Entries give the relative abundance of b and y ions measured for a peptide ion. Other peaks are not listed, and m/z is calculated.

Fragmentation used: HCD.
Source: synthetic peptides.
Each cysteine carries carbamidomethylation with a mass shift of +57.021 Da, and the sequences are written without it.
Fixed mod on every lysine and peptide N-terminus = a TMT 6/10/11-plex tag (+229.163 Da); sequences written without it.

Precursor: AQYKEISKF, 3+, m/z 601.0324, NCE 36
* 166.086 ... 70 [y_1]
* 301.207 ... 560 [b_1]
* 429.266 ... 490 [b_2]
* 475.297 ... 270 [b_4++]
* 523.344 ... 250 [y_2]
* 539.818 ... 1000 [b_5++]
* 592.329 ... 360 [b_3]
* 596.361 ... 480 [b_6++]
* 605.384 ... 330 [y_6++]
* 610.376 ... 890 [y_3]
* 639.877 ... 300 [b_7++]
* 686.916 ... 400 [y_7++]
* 723.460 ... 570 [y_4]
* 750.945 ... 690 [y_8++]
* 852.503 ... 450 [y_5]
* 949.587 ... 70 [b_4]
* 1078.630 ... 170 [b_5]
* 1191.714 ... 90 [b_6]
* 1209.761 ... 60 [y_6]

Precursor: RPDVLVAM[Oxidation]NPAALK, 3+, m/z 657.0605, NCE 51
* 193.639 ... 10 [b_1++]
* 299.679 ... 1000 [b_3++]
* 349.213 ... 200 [b_4++]
* 376.276 ... 420 [y_1]
* 386.271 ... 170 [b_1]
* 405.755 ... 270 [b_5++]
* 455.290 ... 170 [b_6++]
* 483.324 ... 10 [b_2]
* 489.360 ... 200 [y_2]
* 490.808 ... 110 [b_7++]
* 560.397 ... 230 [y_3]
* 564.326 ... 10 [b_8++]
* 598.351 ... 300 [b_3]
* 631.434 ... 120 [y_4]
* 697.419 ... 110 [b_4]
* 728.487 ... 90 [y_5]
* 810.503 ... 110 [b_5]
* 909.572 ... 50 [b_6]
* 980.609 ... 30 [b_7]

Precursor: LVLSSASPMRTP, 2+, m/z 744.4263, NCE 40
* 116.071 ... 170 [y_1]
* 217.118 ... 70 [y_2]
* 343.254 ... 1000 [b_1]
* 442.323 ... 660 [b_2]
* 555.407 ... 240 [b_3]
* 601.313 ... 150 [y_5]
* 636.371 ... 180 [b_10++]
* 642.439 ... 180 [b_4]
* 688.345 ... 70 [y_6]
* 729.471 ... 190 [b_5]
* 759.382 ... 110 [y_7]
* 800.508 ... 190 [b_6]
* 846.414 ... 100 [y_8]
* 887.540 ... 460 [b_7]
* 933.446 ... 250 [y_9]
* 1046.530 ... 260 [y_10]
* 1115.633 ... 50 [b_9]
* 1145.598 ... 330 [y_11]

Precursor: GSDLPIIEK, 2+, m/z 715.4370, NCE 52
* 287.192 ... 120 [b_1]
* 374.224 ... 130 [b_2]
* 376.276 ... 120 [y_1]
* 489.251 ... 1000 [b_3]
* 505.318 ... 50 [y_2]
* 602.335 ... 120 [b_4]
* 618.402 ... 30 [y_3]
* 699.387 ... 60 [b_5]
* 812.472 ... 10 [b_6]
* 828.539 ... 10 [y_5]

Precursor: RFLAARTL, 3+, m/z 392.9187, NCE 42
* 132.102 ... 210 [y_1]
* 193.639 ... 630 [b_1++]
* 233.150 ... 160 [y_2]
* 267.173 ... 140 [b_2++]
* 323.716 ... 240 [b_3++]
* 359.234 ... 410 [b_4++]
* 386.271 ... 150 [b_1]
* 389.251 ... 90 [y_3]
* 394.753 ... 240 [b_5++]
* 460.288 ... 420 [y_4]
* 531.325 ... 1000 [y_5]
* 533.340 ... 90 [b_2]
* 644.409 ... 160 [y_6]
* 646.424 ... 100 [b_3]
* 717.461 ... 120 [b_4]
* 788.498 ... 90 [b_5]
* 791.477 ... 110 [y_7]

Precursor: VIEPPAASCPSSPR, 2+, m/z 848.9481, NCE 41
* 175.119 ... 90 [y_1]
* 272.172 ... 160 [y_2]
* 329.239 ... 1000 [b_1]
* 359.204 ... 60 [y_3]
* 442.323 ... 440 [b_2]
* 446.236 ... 10 [y_4]
* 515.243 ... 20 [y_10++]
* 543.289 ... 190 [y_5]
* 563.769 ... 30 [y_11++]
* 571.365 ... 470 [b_3]
* 668.418 ... 80 [b_4]
* 703.319 ... 50 [y_6]
* 790.351 ... 60 [y_7]
* 836.508 ... 50 [b_6]
* 861.388 ... 60 [y_8]
* 907.545 ... 30 [b_7]
* 932.425 ... 60 [y_9]
* 994.577 ... 20 [b_8]
* 1029.478 ... 150 [y_10]
* 1126.531 ... 640 [y_11]
* 1154.608 ... 10 [b_9]
* 1255.574 ... 60 [y_12]
* 1368.658 ... 90 [y_13]

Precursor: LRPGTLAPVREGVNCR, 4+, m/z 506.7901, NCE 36
* 175.119 ... 250 [y_1]
* 250.181 ... 250 [b_2++]
* 327.218 ... 30 [b_4++]
* 335.150 ... 60 [y_2]
* 343.254 ... 90 [b_1]
* 362.854 ... 60 [y_9+++]
* 377.742 ... 60 [b_5++]
* 430.945 ... 160 [b_10+++]
* 434.284 ... 210 [b_6++]
* 445.717 ... 30 [y_7++]
* 449.193 ... 200 [y_3]
* 469.803 ... 1000 [b_7++]
* 473.959 ... 30 [b_11+++]
* 492.966 ... 60 [b_12+++]
* 495.251 ... 30 [y_8++]
* 499.355 ... 30 [b_2]
* 518.329 ... 110 [b_8++]
* 525.989 ... 100 [b_13+++]
* 543.777 ... 570 [y_9++]
* 548.261 ... 60 [y_4]
* 561.302 ... 40 [y_15+++]
* 564.004 ... 290 [b_14+++]
* 567.863 ... 200 [b_9++]
* 579.296 ... 490 [y_10++]
* 605.282 ... 320 [y_5]
* 617.347 ... 170 [b_15+++]
* 635.838 ... 350 [y_11++]
* 686.362 ... 170 [y_12++]
* 710.435 ... 30 [b_11++]
* 714.872 ... 180 [y_13++]
* 734.325 ... 310 [y_6]
* 763.399 ... 380 [y_14++]
* 938.598 ... 50 [b_7]

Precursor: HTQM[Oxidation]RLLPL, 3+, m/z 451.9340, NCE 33
* 184.118 ... 30 [b_1++]
* 229.155 ... 1000 [y_2]
* 234.642 ... 20 [b_2++]
* 298.671 ... 30 [b_3++]
* 342.239 ... 10 [y_3]
* 367.229 ... 160 [b_1]
* 450.240 ... 380 [b_5++]
* 468.277 ... 30 [b_2]
* 506.782 ... 550 [b_6++]
* 563.324 ... 870 [b_7++]
* 596.335 ... 10 [b_3]
* 611.424 ... 10 [y_5]
* 758.459 ... 20 [y_6]

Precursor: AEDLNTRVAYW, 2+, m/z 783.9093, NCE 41
* 205.097 ... 160 [y_1]
* 301.207 ... 190 [b_1]
* 368.160 ... 120 [y_2]
* 430.250 ... 200 [b_2]
* 515.280 ... 270 [b_7++]
* 545.277 ... 1000 [b_3]
* 564.814 ... 50 [b_8++]
* 600.333 ... 70 [b_9++]
* 658.361 ... 450 [b_4]
* 681.864 ... 70 [b_10++]
* 694.367 ... 70 [y_5]
* 772.404 ... 530 [b_5]
* 795.415 ... 80 [y_6]
* 873.452 ... 140 [b_6]
* 909.458 ... 80 [y_7]
* 1022.542 ... 530 [y_8]
* 1137.569 ... 120 [y_9]
* 1266.611 ... 80 [y_10]

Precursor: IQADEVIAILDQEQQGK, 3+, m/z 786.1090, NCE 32
* 281.182 ... 10 [y_3++]
* 343.254 ... 50 [b_1]
* 345.211 ... 20 [y_4++]
* 376.276 ... 290 [y_1]
* 433.297 ... 940 [y_2]
* 471.313 ... 30 [b_2]
* 473.761 ... 20 [y_6++]
* 542.350 ... 30 [b_3]
* 561.356 ... 510 [y_3]
* 587.817 ... 10 [y_8++]
* 657.377 ... 120 [b_4]
* 689.414 ... 500 [y_4]
* 818.457 ... 320 [y_5]
* 885.488 ... 1000 [b_6]
* 946.516 ... 160 [y_6]
* 998.572 ... 400 [b_7]
* 1061.542 ... 410 [y_7]
* 1069.609 ... 720 [b_8]
* 1174.627 ... 200 [y_8]
* 1182.693 ... 290 [b_9]
* 1287.711 ... 50 [y_9]
* 1295.777 ... 90 [b_10]
* 1358.748 ... 30 [y_10]
* 1410.804 ... 80 [b_11]
* 1538.863 ... 10 [b_12]
* 1667.905 ... 20 [b_13]

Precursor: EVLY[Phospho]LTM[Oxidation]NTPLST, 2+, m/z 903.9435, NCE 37
* 207.098 ... 100 [y_2]
* 359.213 ... 390 [b_1]
* 417.234 ... 520 [y_4]
* 458.281 ... 600 [b_2]
* 518.282 ... 80 [y_5]
* 571.365 ... 790 [b_3]
* 814.395 ... 1000 [b_4]
* 927.479 ... 760 [b_5]
* 1028.527 ... 340 [b_6]
* 1175.562 ... 120 [b_7]
* 1289.605 ... 90 [b_8]

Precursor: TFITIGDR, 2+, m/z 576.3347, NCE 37
* 175.119 ... 1000 [y_1]
* 290.146 ... 30 [y_2]
* 331.218 ... 240 [b_1]
* 347.167 ... 60 [y_3]
* 460.251 ... 60 [y_4]
* 478.286 ... 330 [b_2]
* 561.299 ... 130 [y_5]
* 591.370 ... 340 [b_3]
* 692.418 ... 440 [b_4]
* 805.502 ... 90 [b_5]
* 821.452 ... 190 [y_7]
* 862.524 ... 60 [b_6]
* 977.551 ... 250 [b_7]